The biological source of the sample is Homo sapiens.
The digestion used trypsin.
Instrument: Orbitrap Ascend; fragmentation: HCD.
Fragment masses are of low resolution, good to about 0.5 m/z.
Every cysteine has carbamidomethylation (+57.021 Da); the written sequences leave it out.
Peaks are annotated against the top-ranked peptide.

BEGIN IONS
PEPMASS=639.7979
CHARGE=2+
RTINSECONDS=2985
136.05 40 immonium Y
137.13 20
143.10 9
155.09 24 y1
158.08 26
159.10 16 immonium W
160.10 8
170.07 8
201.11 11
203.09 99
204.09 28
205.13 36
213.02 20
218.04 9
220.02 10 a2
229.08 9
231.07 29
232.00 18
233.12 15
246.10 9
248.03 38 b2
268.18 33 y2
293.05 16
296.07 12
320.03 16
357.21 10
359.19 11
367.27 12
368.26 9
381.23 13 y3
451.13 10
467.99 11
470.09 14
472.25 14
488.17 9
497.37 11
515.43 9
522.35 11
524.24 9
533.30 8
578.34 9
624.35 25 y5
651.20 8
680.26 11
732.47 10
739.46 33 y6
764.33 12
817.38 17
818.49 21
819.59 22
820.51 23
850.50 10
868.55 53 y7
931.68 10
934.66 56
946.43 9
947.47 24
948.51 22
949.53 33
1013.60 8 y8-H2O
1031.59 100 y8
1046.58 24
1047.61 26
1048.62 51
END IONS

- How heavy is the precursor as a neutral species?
  1277.581 Da. Working: subtract the proton mass 1.00728 from the m/z, then multiply by 2.

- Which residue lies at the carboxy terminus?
  Lysine, K.

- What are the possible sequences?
  SCYEDGWLIK[Label:13C(6)15N(2)]
Confidence: near certain, 99%

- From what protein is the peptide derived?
  Glycine cleavage system H protein, mitochondrial (GCSH, P23434), residues 137 to 146.

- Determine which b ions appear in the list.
  b2.

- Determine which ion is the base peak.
  The identity of the m/z 1031.59 peak is y8: the last 8 residues (YEDGWLIK), charge 1+.

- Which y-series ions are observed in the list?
  y1, y2, y3, y5, y6, y7 and y8.